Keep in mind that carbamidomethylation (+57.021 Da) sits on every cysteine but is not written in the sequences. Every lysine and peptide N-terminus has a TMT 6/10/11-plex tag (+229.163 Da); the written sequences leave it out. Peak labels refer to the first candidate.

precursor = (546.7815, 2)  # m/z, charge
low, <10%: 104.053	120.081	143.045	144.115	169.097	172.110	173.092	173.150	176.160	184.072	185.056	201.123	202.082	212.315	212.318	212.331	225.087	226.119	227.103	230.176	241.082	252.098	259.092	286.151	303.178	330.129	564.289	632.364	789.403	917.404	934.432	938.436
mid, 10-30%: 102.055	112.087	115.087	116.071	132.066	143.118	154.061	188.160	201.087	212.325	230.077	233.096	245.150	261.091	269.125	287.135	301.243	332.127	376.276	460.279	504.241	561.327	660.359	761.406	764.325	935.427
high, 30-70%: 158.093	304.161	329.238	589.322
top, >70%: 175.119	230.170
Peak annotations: y1 +R 175.119, y2 +E 304.161, y4 +AE 504.241, y6 +ME 764.325, b1 +V 329.238, b2 +M 460.279, b3 +E 589.322, b4 +A 660.359, b5 +E 789.403, y1-NH3 158.093, y2-H2O 286.151, y2-NH3 287.135, a1 301.243, a3 561.327, a4 632.364, a5 761.406, int. EA-CO 173.092, int. EA 201.087, int. ME-CO 233.096, int. EE-H2O 241.082, int. EE 259.092, int. ME 261.091, int. EAE 330.129, int. MEA 332.127, imm(E) 102.055, imm(M) 104.053, imm(R-NH3) 112.087, tag ion 230.170
Match: VMEAEER - 99%
Molecular formula: C42[13C]4H78N11[15N]O16S | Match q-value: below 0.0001 | Source protein: RE70333p (cg1316, Q9VZE4) | Taxon: Drosophila melanogaster | Observed mass: 1091.548 Da | Order taken from the database: none

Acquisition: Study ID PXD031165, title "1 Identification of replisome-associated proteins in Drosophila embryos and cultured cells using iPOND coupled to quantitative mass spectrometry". Material from Drosophila melanogaster was analysed. Experimental condition: material: whole embryos; time: 3-5 h after egg laying (post-MZT); extract: iPOND streptavidin pull-down of EdU-labelled nascent chromatin; multiplexed conditions: EdU pulse and thymidine chase replicates. Digestion enzyme: trypsin. Method used for fragmentation: HCD.